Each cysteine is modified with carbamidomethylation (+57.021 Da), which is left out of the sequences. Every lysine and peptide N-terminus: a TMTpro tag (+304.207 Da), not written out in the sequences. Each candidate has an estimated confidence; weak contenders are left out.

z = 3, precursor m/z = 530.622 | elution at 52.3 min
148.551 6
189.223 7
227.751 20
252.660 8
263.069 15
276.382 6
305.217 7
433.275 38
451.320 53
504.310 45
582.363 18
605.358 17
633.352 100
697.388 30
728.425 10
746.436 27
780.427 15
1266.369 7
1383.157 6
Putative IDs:
  QAEIM(ox)DMK (99%)
Modifications: oxidation on M5
Explained intensity: 86%
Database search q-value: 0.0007
Protein: Charged multivesicular body protein 2a (CHMP2A, O43633)
Protein positions: 132-139
Stretches of unproven order: none
Explained peaks: 263.069 = internal-M(ox)D, 305.217 = whole tag, 433.275 = b1, 451.320 = y1, 504.310 = b2, 582.363 = y2, 605.358 = a3, 633.352 = b3, 697.388 = y3, 728.425 = b4-18, 746.436 = b4, 780.427 = y4-64

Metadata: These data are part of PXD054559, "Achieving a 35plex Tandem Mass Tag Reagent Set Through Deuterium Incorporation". The biological material was derived from Homo sapiens. The sample: material: cells. Proteins were subjected to digestion with trypsin. Ion dissociation was performed by HCD.